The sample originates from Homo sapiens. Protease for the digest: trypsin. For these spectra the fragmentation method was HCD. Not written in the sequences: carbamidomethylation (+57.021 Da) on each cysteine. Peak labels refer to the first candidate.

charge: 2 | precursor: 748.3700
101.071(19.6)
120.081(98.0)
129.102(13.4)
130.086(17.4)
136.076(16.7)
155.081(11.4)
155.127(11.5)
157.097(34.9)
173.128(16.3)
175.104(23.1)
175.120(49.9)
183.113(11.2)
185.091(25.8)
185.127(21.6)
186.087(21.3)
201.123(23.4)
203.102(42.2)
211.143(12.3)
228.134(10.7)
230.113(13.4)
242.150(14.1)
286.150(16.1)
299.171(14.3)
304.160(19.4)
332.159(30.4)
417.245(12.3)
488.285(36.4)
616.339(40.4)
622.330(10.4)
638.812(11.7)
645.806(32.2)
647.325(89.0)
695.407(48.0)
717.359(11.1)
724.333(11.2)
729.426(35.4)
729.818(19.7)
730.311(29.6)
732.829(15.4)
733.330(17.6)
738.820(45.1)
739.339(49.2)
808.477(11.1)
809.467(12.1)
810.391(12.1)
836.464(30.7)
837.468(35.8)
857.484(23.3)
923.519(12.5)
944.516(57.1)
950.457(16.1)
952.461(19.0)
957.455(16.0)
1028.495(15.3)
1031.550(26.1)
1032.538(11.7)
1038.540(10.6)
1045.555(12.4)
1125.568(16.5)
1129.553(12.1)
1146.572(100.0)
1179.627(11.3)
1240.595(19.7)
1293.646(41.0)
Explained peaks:
y1	175.120
y2	304.160
y3	417.245
y4	488.285
y5	616.339
y6	729.426
y7	857.484
y8	944.516
y9	1031.550
y10	1146.572
y11	1293.646
y11²⁺	647.325
b2	203.102
y2-H2O	286.150
y10-NH3	1129.553
y11-NH3²⁺	638.812
b2-H2O	185.091
b3-H2O	332.159
a2	175.104
internal-AL	185.127
internal-QL	242.150
imm. Q	101.071
imm. F	120.081
Suggested sequence: TTFN[Deamidated]SSQLQALER, probability 99%
Modifications: deamidation on N4; Chemical formula: C63H102N18O24; Theoretical neutral mass: 1494.7314 Da